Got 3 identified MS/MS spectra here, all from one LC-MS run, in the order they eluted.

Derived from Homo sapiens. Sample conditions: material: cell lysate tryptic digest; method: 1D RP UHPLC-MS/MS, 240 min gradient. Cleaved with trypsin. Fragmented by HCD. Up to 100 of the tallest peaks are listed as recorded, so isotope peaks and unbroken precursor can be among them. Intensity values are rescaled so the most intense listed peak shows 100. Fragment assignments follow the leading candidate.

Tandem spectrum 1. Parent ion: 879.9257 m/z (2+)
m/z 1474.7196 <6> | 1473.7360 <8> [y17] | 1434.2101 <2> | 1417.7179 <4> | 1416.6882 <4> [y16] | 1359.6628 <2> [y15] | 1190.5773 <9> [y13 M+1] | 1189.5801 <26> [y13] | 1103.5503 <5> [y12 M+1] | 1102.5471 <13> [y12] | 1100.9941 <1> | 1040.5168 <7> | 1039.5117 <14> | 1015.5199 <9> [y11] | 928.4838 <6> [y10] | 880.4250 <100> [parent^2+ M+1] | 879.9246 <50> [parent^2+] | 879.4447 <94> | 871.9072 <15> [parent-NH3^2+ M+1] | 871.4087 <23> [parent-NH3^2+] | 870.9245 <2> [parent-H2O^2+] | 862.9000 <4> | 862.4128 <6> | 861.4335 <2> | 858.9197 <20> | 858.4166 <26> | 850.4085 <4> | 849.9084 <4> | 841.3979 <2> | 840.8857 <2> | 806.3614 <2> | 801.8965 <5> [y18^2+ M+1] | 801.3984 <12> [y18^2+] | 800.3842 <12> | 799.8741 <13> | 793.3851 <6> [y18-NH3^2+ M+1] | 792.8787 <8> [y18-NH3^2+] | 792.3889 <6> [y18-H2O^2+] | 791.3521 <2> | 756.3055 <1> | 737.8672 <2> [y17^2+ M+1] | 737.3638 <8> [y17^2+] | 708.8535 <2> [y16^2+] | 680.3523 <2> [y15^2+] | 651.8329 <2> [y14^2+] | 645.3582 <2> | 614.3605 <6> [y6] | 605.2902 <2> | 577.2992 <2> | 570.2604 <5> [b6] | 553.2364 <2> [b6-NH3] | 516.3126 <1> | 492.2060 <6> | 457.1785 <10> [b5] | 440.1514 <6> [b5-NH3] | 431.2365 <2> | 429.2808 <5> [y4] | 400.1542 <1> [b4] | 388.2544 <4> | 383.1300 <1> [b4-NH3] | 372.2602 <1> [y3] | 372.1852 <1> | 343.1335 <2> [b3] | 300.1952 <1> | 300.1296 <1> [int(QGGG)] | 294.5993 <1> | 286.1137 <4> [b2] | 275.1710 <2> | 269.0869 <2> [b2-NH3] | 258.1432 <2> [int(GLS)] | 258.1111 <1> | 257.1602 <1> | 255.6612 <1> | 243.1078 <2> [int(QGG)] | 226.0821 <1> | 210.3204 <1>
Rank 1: [Carbamyl]-NQGGGLSSSGAGEGQGPKK [99%]
Observed mass: 1757.837 Da

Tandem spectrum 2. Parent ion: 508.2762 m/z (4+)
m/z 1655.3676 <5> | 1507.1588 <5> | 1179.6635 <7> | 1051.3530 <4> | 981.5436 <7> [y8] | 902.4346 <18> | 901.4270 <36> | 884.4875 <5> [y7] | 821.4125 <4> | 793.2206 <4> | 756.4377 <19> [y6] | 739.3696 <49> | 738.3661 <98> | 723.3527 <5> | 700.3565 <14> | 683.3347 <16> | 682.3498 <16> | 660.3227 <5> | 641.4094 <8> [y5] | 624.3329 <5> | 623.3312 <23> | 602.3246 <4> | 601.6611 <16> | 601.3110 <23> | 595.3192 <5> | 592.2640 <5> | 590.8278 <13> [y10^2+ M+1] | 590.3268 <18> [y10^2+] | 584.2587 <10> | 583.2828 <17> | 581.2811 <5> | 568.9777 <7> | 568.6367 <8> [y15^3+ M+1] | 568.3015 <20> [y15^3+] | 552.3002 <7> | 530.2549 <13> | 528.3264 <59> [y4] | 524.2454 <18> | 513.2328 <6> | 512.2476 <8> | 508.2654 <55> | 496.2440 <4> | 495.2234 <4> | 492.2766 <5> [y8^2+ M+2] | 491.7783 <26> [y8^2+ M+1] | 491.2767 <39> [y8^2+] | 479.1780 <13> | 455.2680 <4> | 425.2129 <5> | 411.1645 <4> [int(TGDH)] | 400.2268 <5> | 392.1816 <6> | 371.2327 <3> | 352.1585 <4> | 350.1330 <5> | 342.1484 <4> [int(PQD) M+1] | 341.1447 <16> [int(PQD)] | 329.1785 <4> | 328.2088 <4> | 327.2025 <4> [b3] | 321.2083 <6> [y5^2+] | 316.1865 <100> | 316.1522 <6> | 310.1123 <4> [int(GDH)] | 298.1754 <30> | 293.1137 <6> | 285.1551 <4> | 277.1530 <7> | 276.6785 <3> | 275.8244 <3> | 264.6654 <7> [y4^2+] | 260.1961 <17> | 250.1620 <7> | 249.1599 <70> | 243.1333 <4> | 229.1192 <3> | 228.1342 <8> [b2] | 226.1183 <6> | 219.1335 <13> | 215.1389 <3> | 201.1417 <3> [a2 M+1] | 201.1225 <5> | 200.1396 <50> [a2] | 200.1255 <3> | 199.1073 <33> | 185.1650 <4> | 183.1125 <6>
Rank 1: NLVTGDHIPTPQDLPQRK with an M+1 precursor [85%]
Observed mass: 2029.076 Da (M+1 peak)

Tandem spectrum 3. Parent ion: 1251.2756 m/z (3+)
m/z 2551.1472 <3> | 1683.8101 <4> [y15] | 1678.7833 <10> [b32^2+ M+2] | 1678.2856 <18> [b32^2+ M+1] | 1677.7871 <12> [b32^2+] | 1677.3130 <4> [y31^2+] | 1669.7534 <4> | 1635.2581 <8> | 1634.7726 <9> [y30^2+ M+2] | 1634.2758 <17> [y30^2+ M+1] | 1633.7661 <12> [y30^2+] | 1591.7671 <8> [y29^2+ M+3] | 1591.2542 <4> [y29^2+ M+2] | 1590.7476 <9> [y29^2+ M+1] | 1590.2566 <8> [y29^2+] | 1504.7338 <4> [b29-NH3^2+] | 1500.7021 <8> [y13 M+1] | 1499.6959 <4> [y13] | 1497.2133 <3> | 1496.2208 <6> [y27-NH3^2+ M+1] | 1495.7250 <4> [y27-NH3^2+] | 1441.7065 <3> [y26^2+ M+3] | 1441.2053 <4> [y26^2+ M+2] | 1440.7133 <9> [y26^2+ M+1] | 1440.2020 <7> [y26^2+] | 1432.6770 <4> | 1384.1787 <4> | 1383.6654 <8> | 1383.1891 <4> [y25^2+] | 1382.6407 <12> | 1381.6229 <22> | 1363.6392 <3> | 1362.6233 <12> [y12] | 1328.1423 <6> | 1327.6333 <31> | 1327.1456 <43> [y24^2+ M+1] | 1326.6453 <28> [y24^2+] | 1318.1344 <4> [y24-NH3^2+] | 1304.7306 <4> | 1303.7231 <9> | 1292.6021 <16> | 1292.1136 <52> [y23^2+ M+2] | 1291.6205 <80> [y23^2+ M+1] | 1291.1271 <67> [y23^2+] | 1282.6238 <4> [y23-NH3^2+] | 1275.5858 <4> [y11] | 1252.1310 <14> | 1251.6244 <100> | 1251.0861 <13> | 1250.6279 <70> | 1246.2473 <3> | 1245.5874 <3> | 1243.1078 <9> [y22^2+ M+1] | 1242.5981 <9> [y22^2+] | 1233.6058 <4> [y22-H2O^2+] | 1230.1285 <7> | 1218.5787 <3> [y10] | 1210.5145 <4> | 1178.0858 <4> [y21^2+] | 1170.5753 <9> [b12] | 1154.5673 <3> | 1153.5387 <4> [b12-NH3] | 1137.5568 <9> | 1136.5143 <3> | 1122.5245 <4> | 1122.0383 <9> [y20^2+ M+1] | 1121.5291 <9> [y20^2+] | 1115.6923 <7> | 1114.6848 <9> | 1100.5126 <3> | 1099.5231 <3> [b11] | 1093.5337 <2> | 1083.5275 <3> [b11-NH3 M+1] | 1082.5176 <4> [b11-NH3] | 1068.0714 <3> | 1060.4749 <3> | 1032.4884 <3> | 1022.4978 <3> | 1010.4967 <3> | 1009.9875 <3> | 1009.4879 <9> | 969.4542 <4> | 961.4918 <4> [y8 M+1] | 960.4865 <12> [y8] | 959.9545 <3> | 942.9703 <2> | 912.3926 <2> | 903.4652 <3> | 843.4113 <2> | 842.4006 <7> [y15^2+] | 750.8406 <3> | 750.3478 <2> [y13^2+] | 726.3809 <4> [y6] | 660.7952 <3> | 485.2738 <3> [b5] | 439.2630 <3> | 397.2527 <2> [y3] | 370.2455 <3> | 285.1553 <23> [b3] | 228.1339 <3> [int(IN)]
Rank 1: GINLSSGDQNLAPEIGMQEIALHSGEEPHAEEHLK with an M+1 precursor [90%]
Observed mass: 3750.805 Da (M+1 peak)